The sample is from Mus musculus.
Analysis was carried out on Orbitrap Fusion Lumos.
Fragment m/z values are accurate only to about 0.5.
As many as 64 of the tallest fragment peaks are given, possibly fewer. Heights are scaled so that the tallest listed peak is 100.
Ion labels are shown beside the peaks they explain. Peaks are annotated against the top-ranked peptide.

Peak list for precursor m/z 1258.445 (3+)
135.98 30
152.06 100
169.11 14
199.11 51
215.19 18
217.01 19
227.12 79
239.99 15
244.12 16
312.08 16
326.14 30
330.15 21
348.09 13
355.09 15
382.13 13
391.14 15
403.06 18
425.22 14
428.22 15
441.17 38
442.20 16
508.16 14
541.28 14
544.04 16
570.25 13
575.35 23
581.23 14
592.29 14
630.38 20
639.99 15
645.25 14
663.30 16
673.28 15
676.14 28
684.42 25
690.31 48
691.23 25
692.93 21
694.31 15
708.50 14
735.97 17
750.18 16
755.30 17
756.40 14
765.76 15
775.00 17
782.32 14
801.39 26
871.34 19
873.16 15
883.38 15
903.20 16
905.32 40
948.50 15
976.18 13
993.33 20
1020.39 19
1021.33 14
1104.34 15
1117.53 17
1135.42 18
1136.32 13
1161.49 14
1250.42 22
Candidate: none found